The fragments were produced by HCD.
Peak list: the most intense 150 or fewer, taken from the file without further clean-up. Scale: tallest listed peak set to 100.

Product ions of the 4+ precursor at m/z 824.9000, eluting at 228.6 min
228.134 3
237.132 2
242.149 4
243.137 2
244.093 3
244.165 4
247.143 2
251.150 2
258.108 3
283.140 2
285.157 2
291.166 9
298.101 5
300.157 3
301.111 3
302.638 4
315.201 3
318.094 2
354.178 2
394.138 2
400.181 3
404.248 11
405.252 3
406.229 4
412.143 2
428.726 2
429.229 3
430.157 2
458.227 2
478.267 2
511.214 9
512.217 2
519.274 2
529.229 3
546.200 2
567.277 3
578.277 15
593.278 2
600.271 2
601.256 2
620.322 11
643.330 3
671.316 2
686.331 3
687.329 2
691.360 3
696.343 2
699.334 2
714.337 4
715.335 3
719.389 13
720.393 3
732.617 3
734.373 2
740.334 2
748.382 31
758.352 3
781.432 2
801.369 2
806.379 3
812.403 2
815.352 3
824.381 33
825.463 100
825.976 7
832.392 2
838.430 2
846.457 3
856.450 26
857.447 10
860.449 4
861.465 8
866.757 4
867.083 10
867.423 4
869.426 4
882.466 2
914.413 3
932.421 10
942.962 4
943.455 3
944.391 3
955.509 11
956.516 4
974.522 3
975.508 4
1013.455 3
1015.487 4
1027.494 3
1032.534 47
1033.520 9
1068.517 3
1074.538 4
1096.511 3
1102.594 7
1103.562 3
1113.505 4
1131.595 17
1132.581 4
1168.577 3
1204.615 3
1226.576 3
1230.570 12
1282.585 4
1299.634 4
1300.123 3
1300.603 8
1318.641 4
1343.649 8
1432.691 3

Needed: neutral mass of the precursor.
3295.571 Da, from (m/z − 1.00728) × 4.

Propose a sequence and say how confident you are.
VAEGENVFGVC(+57.02)HIFASFNDTFVHVTDLSGK [99%]

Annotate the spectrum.
- AEG internal, 258.108
- y3, 291.166
- b3, 300.157
- GEN internal, 301.111
- GENV internal, 400.181
- y4, 404.248
- y4 M+1, 405.252
- y8²⁺, 428.726
- EGEN internal, 430.157
- y9²⁺, 478.267
- y5, 519.274
- b6, 600.271
- y6, 620.322
- b7, 699.334
- y7, 719.389
- y7 M+1, 720.393
- y8-H2O, 838.430
- y8, 856.450
- y8 M+1, 857.447
- y23³⁺, 866.757
- y16²⁺, 869.426
- y17²⁺, 942.962
- y9, 955.509
- y9 M+1, 956.516
- y10, 1102.594
- y23²⁺, 1299.634
- y12, 1318.641
- y13, 1432.691

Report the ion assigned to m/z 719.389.
m/z 719.389 is y7: the last 7 residues (VTDLSGK), charge 1+.

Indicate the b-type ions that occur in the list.
b3, b6 and b7.

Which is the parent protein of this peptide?
Small ribosomal subunit protein uS11 (RPS14, P62263), residues 21 to 50.